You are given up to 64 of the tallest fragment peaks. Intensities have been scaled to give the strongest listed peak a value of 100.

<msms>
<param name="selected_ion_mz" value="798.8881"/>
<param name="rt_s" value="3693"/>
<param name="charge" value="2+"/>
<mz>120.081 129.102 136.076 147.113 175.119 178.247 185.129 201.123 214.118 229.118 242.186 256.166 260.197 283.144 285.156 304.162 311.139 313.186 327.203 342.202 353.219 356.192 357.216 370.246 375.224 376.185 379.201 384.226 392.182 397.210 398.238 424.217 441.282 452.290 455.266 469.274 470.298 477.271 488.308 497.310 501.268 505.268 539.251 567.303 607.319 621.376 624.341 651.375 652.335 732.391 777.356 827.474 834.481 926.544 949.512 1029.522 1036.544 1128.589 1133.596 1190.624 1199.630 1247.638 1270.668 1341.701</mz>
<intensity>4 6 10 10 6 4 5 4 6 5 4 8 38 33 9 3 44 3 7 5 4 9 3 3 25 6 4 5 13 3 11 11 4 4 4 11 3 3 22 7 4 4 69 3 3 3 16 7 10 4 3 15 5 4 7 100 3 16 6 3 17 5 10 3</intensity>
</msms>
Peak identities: {"imm. Y": 136.076, "y1": 175.119, "y4-NH3": 441.282, "y10 2+": 567.303, "y5": 621.376, "y7": 834.481, "y8": 949.512, "y9": 1036.544, "y10": 1133.596, "y11": 1190.624, "y12": 1247.638}
Candidate peptides:
#1 EGYGGPSN[Deamidated]NVYLVAR - 0.85
#2 something unlisted - 0.15
Modified residues: deamidation on N8
Chemical formula: C70H105N19O24
Monoisotopic mass: 1595.7580 Da
Precursor error: +2.3 ppm
Matched intensity: 8%
Bonds covered: 8 of 14
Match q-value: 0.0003
Order not shown by the fragments: E1-Y3, N9-V10, Y11-A14

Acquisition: Sample species: Moorella thermoacetica ATCC 39073. Sample details: strain: ATCC 39073. The proteins were cleaved with trypsin. Measured on Orbitrap Fusion Lumos (HCD).